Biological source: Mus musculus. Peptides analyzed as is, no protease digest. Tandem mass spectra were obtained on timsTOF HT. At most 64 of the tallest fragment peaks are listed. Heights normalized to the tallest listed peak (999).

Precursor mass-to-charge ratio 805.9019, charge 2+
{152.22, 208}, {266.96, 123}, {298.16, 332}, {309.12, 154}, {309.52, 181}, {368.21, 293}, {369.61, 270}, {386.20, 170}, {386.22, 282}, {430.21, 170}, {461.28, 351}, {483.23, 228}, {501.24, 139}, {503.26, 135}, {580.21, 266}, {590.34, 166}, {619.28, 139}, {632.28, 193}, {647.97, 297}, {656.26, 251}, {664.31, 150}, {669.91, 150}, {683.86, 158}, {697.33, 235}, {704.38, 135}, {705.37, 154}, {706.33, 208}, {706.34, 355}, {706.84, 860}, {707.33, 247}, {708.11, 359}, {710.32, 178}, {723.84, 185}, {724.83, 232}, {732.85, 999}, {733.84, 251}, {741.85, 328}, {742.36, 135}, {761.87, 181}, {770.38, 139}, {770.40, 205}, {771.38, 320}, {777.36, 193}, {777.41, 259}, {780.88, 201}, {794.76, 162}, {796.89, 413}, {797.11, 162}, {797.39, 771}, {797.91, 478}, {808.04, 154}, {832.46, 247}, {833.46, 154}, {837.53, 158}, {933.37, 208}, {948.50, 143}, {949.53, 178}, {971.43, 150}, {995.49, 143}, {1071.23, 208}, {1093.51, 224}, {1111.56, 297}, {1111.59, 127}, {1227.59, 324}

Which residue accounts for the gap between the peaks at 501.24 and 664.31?
For a gap of 163.07, the match is tyrosine (Y), with residue mass 163.06.

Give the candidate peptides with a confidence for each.
AKWDYDKNEWKK
Estimated probability: 99%
Runners-up: none close

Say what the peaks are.
368.21 -> b3-18 | 386.22 -> b3 | 430.21 -> int KWD | 461.28 -> y3 | 483.23 -> b4-18 | 501.24 -> b4 | 590.34 -> y4 | 664.31 -> b5 | 697.33 -> y10-18^2 | 704.38 -> y5 | 706.34 -> y10^2 | 723.84 -> b11-18^2 | 732.85 -> b11^2 | 761.87 -> y11-17^2 | 770.38 -> y11^2 | 796.89 -> parent-18^2 | 797.39 -> parent-17^2 | 832.46 -> y6

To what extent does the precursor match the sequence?
Taking 805.9017 as the calculated m/z, the error equals +0.2 ppm.

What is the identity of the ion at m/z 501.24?
The ion b4 gives the peak at m/z 501.24; it corresponds to the first 4 residues (AKWD), charge 1+.

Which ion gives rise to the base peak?
m/z 732.85 is due to b11^2, that is, the first 11 residues (AKWDYDKNEWK), charge 2+.